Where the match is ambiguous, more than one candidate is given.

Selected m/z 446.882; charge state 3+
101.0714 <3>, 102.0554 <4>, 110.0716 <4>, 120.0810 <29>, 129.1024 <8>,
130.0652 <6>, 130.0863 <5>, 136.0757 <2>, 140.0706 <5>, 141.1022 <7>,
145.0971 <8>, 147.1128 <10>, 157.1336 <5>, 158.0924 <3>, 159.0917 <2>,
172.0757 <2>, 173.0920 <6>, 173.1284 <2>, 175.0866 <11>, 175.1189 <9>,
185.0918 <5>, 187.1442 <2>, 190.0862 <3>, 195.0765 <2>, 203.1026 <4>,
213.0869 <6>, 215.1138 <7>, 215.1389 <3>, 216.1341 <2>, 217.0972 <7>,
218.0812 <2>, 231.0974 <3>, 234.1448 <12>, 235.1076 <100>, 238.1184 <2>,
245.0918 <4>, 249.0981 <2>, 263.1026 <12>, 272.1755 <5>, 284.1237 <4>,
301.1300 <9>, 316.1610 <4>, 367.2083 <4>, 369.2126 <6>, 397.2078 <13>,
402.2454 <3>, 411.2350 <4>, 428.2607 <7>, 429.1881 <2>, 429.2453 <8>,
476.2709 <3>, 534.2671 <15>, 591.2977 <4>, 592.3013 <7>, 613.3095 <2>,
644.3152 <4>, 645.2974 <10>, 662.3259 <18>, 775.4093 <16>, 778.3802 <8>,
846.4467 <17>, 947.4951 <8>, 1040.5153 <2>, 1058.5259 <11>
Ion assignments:
147.1128  y1 +K
234.1448  y2 +S
397.2078  y3 +Y
534.2671  y4 +H
662.3259  y5 +Q
775.4093  y6 +I
846.4467  y7 +A
947.4951  y8 +T
263.1026  b2 +DF
129.1024  y1-H2O
130.0863  y1-NH3
216.1341  y2-H2O
644.3152  y5-H2O
645.2974  y5-NH3
1058.5259  y9-H2O
245.0918  b2-H2O
235.1076  a2
145.0971  internal TA-CO
173.0920  internal TA
203.1026  internal ET-CO
213.0869  internal ET-H2O
231.0974  internal ET
301.1300  internal HY
429.1881  internal QHY
101.0714  Imm-Q
102.0554  Imm-E
110.0716  Imm-H
120.0810  Imm-F
136.0757  Imm-Y
Likeliest peptide: DFETAIQHYSK, very strong, 99%
Bonds covered: 9 of 10
Observed mass: 1337.624 Da
Residues the ladder does not order: D1-F2

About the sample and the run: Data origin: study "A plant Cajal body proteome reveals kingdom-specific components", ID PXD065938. This one is from Nicotiana benthamiana. Formaldehyde-fixed leaves; FANS then FAPS of CoilinA-GFP particles, ultracentrifugation; or TurboID biotin labelling with streptavidin enrichment. SDS-PAGE in-gel digestion, C18 StageTips; nanoLC-MS/MS on Exploris 480 (top20 HCD) or Q Exactive HF (top7). Experimental condition: material: leaf; extract: streptavidin-enriched biotinylated proteins; treatment: biotin labelling; method: Q Exactive HF, top7; pooled peak list. The peptides come from proteins digested with trypsin. The software merged each recognised isotope cluster into one peak at charge 1.